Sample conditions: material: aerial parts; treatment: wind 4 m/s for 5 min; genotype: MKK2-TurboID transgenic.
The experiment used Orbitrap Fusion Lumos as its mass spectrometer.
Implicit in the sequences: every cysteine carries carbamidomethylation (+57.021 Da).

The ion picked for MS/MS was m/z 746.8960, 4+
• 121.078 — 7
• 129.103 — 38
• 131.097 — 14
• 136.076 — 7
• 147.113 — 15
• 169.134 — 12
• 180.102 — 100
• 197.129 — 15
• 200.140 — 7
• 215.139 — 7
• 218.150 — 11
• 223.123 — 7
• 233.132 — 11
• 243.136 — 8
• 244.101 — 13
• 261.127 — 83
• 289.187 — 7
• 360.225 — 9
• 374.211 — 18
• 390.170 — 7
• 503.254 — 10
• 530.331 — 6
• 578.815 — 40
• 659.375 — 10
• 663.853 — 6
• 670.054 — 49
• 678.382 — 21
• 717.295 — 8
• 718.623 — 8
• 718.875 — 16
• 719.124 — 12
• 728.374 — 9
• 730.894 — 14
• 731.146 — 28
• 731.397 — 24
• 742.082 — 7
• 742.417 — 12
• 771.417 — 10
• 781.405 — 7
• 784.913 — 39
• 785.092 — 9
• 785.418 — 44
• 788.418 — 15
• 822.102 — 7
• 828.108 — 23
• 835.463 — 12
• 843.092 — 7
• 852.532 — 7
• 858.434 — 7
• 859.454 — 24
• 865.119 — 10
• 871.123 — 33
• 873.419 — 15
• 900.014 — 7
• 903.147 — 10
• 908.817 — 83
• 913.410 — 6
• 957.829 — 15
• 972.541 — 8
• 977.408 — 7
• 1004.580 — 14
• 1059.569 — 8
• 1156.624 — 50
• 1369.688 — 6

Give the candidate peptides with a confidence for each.
1. IM[Oxidation]LEEETDPLKKADAKPSLAEEAVAAAK [0.99]

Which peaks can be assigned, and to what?
y1-H2O at 129.10, y1 at 147.11, b2-CH4SO at 197.13, y2-H2O at 200.14, internal LE-CO at 215.14, y2 at 218.15, a2 at 233.13, internal LE at 243.14, b2 at 261.13, y3 at 289.19, y4 at 360.23, b3 at 374.21, internal M[Oxidation]LE at 390.17, b4 at 503.25, y6 at 530.33, y12^2+ at 578.82, y7 at 659.38, y20^3+ at 670.05, y14^2+ at 678.38, y27^4+ at 718.62, y27^4+ 13C at 718.88, y27^4+ 13C2 at 719.12, parent-CH4SO^4+ at 730.89, parent-CH4SO^4+ 13C at 731.15, parent-CH4SO^4+ 13C2 at 731.40, y22^3+ at 742.08, y22^3+ 13C at 742.42, y16^2+ at 771.42, y23^3+ at 785.09, y8 at 788.42, y24^3+ at 828.11, y17^2+ at 835.46, y9 at 859.45, y25^3+ at 871.12, y26^3+ at 908.82, b8-CH4SO at 913.41, y27^3+ at 957.83, y10 at 972.54, b8 at 977.41, y20^2+ at 1004.58, y11 at 1059.57, y12 at 1156.62